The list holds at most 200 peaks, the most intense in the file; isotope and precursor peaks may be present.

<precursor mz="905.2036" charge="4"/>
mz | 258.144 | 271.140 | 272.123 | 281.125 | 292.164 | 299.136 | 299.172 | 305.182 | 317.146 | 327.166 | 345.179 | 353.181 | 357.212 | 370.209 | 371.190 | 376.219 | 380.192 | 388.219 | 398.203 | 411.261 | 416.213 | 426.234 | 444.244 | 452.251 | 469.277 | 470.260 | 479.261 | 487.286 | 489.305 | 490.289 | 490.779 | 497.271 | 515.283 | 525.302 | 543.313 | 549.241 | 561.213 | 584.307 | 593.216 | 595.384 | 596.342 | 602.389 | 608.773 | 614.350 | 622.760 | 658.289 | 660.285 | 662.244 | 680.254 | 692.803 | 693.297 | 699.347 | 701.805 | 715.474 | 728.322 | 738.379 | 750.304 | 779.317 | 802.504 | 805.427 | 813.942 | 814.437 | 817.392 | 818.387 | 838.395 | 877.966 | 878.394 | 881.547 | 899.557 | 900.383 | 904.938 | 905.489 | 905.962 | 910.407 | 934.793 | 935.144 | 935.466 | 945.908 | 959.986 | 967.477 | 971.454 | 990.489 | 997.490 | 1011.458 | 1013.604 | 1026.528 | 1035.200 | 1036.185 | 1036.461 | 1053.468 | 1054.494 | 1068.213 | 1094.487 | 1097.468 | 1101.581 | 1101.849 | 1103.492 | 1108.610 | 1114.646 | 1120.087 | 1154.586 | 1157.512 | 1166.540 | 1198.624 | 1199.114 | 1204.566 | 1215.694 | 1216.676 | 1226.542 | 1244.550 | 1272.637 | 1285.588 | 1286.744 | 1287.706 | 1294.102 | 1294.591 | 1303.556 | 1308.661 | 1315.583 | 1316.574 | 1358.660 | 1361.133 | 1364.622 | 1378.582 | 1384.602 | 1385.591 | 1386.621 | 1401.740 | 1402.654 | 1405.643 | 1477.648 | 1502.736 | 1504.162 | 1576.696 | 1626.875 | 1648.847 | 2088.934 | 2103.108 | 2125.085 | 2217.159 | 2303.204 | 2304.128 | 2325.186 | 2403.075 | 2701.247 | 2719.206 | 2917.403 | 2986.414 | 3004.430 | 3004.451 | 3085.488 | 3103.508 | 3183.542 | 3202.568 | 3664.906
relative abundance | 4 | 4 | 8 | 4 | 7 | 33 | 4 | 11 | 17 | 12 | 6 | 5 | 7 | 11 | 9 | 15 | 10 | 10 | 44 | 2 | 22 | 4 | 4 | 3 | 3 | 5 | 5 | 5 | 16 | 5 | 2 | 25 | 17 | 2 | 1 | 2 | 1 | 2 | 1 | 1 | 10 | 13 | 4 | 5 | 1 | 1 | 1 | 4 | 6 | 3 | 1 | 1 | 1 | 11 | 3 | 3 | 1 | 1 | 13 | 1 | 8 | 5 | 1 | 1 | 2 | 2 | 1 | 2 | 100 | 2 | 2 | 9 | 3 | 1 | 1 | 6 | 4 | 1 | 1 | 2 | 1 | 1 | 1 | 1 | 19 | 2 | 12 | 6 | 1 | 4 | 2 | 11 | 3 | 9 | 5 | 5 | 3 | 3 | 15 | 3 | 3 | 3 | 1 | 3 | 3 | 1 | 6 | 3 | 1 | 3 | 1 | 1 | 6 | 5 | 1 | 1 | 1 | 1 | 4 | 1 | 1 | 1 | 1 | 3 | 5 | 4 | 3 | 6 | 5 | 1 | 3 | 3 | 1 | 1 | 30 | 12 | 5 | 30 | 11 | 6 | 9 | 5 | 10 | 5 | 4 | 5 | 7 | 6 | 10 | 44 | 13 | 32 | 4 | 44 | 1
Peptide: ASGTVVVSDSGDFASIGQYKPQDATTNPSLILAASK with a sodium ion in place of a proton (+21.982 Da); the site is not settled
Assignment confidence: fairly high, 90%
Species: Verticillium dahliae
Ion assignments: 305.182 y3; 376.219 y4; 489.305 y5; 602.389 y6; 715.474 y7; 802.504 y8; 899.557 y9; 1013.604 y10; 1114.646 y11; 1215.694 y12; 1286.744 y13; 1401.740 y14; 1626.875 y16; 813.942 y16^2; 2103.108 y20; 1108.610 y21^2; 2303.204 y22; 2917.403 y28; 3004.451 y29; 1502.736 y29^2; 3103.508 y30; 3202.568 y31; 1068.213 y31^3; 317.146 b4; 416.213 b5; 515.283 b6; 614.350 b7; 838.395 b9; 1097.468 b12; 1244.550 b13; 1315.583 b14; 1166.540 b23^2; 2403.075 b24; 2719.206 b27; 881.547 y9-H2O; 805.427 y16-NH3^2; 2986.414 y29-H2O; 3085.488 y30-H2O; 299.136 b4-H2O; 398.203 b5-H2O; 497.271 b6-H2O; 596.342 b7-H2O; 1226.542 b13-H2O; 1384.602 b15-H2O; 1157.512 b23-H2O^2; 1294.102 b26-H2O^2; 2701.247 b27-H2O; 388.219 a5; 487.286 a6; 258.144 GTV internal; 292.164 YK internal; 299.172 IGQ internal; 345.179 SGTV internal; 357.212 GTVV internal; 411.261 PSLI internal; 595.384 PSLILA internal; 814.437 y16^2 iso1

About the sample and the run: This sample is of Verticillium dahliae JR2 origin. The sample: strain: JR2; material: mycelium; medium: simulated xylem medium; time: 2 days; extract: GFP pull-down eluate. Protein cleavage by trypsin. The peptides were measured on Q Exactive HF. These are deconvoluted peaks, so an ion of higher charge, the precursor included, can appear at its 1+ m/z.